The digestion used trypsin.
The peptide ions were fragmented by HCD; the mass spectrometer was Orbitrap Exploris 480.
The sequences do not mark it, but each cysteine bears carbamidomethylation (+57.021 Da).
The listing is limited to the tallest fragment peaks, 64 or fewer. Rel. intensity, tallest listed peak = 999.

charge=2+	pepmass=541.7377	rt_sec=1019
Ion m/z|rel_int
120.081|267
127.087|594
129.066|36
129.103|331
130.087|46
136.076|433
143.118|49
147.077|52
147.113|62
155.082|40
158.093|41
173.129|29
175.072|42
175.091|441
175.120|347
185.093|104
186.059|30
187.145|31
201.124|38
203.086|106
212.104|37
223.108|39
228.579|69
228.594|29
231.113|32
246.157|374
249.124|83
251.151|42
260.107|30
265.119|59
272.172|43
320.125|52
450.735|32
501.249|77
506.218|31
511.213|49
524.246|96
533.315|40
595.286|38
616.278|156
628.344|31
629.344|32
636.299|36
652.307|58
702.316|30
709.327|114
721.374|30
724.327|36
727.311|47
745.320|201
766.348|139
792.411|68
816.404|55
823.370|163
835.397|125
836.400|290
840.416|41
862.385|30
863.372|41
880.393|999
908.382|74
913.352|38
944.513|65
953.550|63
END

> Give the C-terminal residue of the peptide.
Arginine, written R.

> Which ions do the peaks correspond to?
175.120 -> y1, 524.246 -> y4, 595.286 -> y5, 652.307 -> y6, 709.327 -> y7, 766.348 -> y8, 823.370 -> y9, 880.393 -> y10, 506.218 -> y11(2+), 203.086 -> b2, 260.107 -> b3, 158.093 -> y1-17, 862.385 -> y10-18, 863.372 -> y10-17, 175.091 -> a2, 129.066 -> int GA, 120.081 -> imm. F

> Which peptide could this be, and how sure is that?
AMGGGGGASFDR - 99%

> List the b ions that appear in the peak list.
b2 and b3.

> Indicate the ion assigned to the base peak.
The ion y10 accounts for m/z 880.393: the last 10 residues (GGGGGASFDR), charge 1+.

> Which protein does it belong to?
Heterogeneous nuclear ribonucleoprotein M (HNRNPM, P52272), residues 610 to 621.

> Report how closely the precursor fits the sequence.
Since the calculated m/z is 541.7378, the error works out to -0.2 ppm.